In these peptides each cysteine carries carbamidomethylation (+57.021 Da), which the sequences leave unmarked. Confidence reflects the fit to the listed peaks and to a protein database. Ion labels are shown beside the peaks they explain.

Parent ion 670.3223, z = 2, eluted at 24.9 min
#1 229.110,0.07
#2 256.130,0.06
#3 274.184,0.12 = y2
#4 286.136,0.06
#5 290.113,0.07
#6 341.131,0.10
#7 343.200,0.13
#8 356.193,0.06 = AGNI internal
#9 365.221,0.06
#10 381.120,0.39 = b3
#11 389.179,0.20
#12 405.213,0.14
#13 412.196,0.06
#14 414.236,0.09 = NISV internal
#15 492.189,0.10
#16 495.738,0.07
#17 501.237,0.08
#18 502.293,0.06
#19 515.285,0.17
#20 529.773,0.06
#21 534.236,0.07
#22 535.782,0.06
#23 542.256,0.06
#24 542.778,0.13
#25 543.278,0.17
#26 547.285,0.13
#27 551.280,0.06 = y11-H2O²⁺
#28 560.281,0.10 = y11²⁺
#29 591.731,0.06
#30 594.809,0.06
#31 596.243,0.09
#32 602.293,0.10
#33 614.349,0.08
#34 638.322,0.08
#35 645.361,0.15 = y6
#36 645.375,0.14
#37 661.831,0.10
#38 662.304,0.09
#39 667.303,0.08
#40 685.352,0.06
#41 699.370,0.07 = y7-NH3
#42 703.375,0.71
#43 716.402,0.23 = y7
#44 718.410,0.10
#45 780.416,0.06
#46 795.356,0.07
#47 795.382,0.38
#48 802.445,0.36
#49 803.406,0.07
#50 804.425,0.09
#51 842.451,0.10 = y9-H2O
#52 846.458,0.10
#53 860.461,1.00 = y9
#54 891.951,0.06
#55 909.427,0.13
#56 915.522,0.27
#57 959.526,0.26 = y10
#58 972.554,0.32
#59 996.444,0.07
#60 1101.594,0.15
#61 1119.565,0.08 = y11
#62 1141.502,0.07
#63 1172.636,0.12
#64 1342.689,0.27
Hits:
1. GYCVGSAGNISVR - confident, 99%
Modifications: only the fixed ones; Molecular formula: C55H90N18O19S; Theoretical neutral mass: 1338.6350 Da; Cleavages seen: 6 of 12; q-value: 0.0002; Organism: Brucella abortus; Observed mass: 1338.630 Da; Stretches of unproven order: G1-Y2, G5-S6, G8-S11, V12-R13

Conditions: Taxon: Brucella abortus. Sample details: material: cell lysate; extract: Strep-tag affinity pull-down of MpcA (MagStrep XT beads). The peptides result from digestion with trypsin. Instrument = timsTOF Pro.